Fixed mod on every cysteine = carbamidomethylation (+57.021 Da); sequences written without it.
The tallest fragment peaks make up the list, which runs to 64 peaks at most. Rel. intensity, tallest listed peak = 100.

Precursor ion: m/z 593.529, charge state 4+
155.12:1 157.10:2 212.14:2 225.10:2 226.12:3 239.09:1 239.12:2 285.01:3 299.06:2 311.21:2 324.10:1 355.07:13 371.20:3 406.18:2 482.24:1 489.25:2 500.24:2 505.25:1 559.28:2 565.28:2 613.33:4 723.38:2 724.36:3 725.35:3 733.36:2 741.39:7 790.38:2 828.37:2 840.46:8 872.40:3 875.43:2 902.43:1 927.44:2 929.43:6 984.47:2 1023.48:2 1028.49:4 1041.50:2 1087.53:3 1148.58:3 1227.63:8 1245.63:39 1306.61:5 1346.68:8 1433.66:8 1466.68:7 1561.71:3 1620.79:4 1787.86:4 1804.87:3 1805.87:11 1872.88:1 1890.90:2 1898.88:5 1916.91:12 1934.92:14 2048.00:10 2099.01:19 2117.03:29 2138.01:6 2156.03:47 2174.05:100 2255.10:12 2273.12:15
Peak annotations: 371.20 (y3 +SHK), 500.24 (y4 +E), 613.33 (y5 +I), 741.39 (y6 +Q), 840.46 (y7 +V), 1148.58 (y11), 1245.63 (y12 +P), 1346.68 (y13 +T), 1620.79 (y15 +HH), 1805.87 (y17 +NA), 1934.92 (y18 +E), 2048.00 (y19 +L), 157.10 (b2 +VG), 324.10 (b3 +S(+79.97)), 482.24 (y4-H2O), 723.38 (y6-H2O), 724.36 (y6-NH3), 1227.63 (y12-H2O), 733.36 (y14-H2O²⁺), 1787.86 (y17-H2O), 1916.91 (y18-H2O), 2117.03 (y20-H3PO4), 2174.05 (y21-H3PO4), 1087.53 (y21-H3PO4²⁺), 226.12 (b3-H3PO4), 790.38 (b8-H3PO4), 927.44 (b9-H3PO4), 1028.49 (b10-H3PO4), 1433.66 (b15-H3PO4), 225.10 (int(SH)), 239.12 (int(HT)), 406.18 (int(PGGGH)), 505.25 (int(PGGGHV))
Matches:
1. VGS(+79.97)LENAHHTPGGGHVQIESHK | secure
Chemical formula: C97H152N33O35P | Calculated monoisotopic mass: 2370.0866 Da | Share of listed intensity explained: 63% | Backbone bonds with an ion: 13 of 21 | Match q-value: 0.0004 | Protein match: Microtubule-associated protein (LOC113108378, A0A6P6Q501) | Protein positions: 1627-1648 | Neutral mass: 2370.087 Da | Residues whose order the peaks leave open: V1-G2, N6-A7, G12-H15, S20-K22

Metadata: Sample species: Carassius carassius. Experimental condition: material: brain; extract: phosphopeptides (TiO2 enrichment). Proteins were subjected to digestion with trypsin. The mass spectrometer used for acquisition was Q Exactive.